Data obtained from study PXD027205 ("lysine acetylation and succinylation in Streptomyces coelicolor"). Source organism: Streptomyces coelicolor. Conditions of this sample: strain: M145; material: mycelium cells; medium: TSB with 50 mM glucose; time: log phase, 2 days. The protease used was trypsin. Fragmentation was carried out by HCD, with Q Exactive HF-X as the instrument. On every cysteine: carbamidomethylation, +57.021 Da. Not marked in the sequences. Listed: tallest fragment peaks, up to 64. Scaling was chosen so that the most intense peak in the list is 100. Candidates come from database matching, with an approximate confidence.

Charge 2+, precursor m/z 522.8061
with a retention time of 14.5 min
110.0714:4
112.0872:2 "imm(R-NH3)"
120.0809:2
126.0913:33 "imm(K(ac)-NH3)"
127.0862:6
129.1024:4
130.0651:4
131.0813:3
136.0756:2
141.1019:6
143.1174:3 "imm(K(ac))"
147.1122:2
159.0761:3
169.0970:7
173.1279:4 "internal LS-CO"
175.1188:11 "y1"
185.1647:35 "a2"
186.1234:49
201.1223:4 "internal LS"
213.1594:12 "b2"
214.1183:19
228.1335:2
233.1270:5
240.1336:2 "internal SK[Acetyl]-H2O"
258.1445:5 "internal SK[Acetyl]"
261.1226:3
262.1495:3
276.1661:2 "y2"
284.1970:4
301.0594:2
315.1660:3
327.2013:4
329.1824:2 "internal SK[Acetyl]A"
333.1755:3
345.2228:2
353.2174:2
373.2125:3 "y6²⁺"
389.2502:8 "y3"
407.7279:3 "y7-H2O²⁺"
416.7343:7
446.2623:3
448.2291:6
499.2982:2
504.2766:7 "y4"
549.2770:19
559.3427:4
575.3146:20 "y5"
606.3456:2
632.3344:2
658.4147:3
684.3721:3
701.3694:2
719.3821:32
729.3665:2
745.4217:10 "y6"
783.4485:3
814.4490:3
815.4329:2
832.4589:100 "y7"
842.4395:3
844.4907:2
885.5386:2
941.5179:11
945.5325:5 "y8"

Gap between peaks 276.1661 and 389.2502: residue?
Subtraction gives 113.0841, which matches the residue mass of leucine or isoleucine (L/I) (113.0841).

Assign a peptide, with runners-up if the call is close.
1) VLSK[Acetyl]ADLTR, probability 0.99

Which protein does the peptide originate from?
Aminotransferase (SCO5136, Q9F334), residues 165 to 173.

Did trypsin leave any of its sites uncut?
No missed cleavages.

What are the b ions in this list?
b2.